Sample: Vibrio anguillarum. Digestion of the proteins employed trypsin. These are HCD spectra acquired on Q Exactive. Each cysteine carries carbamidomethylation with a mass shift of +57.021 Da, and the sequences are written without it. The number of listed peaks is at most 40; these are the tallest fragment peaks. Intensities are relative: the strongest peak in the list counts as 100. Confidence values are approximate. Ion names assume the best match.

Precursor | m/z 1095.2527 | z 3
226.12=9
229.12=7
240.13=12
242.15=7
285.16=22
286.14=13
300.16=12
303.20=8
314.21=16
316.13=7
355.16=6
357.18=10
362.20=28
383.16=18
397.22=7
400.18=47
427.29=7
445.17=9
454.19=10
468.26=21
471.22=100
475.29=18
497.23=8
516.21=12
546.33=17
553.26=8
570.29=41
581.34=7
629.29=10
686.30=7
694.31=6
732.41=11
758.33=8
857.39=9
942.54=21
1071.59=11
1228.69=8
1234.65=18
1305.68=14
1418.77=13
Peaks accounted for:
ion	m/z
y4	362.20
y5 +I	475.29
y6 +A	546.33
y7 +W	732.41
y9 +PI	942.54
y10 +E	1071.59
y11 +Y	1234.65
y12 +A	1305.68
y13 +I	1418.77
b2 +(+43.01)-QL	285.16
b3 +D	400.18
b4 +A	471.22
b5 +V	570.29
b3-NH3	383.16
b4-NH3	454.19
b5-NH3	553.26
int LD	229.12
int GAI	242.15
int DAV	286.14
int LDA	300.16
int GVEA	357.18
int PIW	397.22
int PIWA	468.26
int PIWAI	581.34
Call: (+43.01)-QLDAVINTQGVEALEGAIIAYEPIWAIGTGK (tentative, 40%)
Neutral mass: 3282.736 Da